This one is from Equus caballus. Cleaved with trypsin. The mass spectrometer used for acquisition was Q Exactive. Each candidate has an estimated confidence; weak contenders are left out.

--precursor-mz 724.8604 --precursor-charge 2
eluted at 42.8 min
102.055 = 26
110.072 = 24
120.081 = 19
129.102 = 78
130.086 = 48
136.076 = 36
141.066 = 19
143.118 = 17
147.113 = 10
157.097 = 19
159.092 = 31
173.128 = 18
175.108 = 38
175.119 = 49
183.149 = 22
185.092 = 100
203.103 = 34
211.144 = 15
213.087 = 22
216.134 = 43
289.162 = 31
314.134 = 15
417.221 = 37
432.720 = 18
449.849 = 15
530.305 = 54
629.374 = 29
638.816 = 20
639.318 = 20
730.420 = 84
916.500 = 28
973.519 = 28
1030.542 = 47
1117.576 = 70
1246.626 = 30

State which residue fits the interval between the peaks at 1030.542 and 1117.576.
The gap equals 87.034 and corresponds to serine (S), which has a residue mass of 87.032.

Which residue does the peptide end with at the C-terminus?
Arginine, written R.

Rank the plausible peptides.
1. TTESGGWTVIQNR (0.99)

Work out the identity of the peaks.
* 102.055 = immonium E
* 159.092 = immonium W
* 175.108 = a2
* 175.119 = y1
* 185.092 = b2-H2O
* 203.103 = b2
* 289.162 = y2
* 314.134 = b3-H2O
* 417.221 = y3
* 530.305 = y4
* 629.374 = y5
* 730.420 = y6
* 916.500 = y7
* 973.519 = y8
* 1030.542 = y9
* 1117.576 = y10
* 1246.626 = y11